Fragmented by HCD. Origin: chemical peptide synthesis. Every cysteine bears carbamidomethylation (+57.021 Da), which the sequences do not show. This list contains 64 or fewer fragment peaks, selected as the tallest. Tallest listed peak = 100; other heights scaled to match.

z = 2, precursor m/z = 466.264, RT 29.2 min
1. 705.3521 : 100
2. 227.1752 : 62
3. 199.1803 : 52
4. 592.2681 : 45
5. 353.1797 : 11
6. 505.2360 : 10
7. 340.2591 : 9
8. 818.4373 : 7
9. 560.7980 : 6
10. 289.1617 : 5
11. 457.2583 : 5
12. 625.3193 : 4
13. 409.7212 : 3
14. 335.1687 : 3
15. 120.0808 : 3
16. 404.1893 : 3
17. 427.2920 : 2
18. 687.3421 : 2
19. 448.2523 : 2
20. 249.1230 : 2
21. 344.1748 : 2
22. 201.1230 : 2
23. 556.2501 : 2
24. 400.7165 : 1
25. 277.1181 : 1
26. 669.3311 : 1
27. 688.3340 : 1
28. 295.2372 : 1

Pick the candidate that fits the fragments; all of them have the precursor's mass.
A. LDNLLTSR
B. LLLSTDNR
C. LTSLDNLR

Answer B: LLLSTDNR. Number of matched b and y ions: 2 for A, 11 for B and 2 for C.

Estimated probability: 99%
Fragment matches: y2 (289.1617), y3 (404.1893), y4 (505.2360), y5 (592.2681), y6 (705.3521), y6++ (353.1797), y7 (818.4373), y7++ (409.7212), b2 (227.1752), b3 (340.2591), b4 (427.2920), y6-H2O (687.3421), y6-H2O++ (344.1748), y7-H2O++ (400.7165), a2 (199.1803), precursor-H2O++ (457.2583), internal LS (201.1230)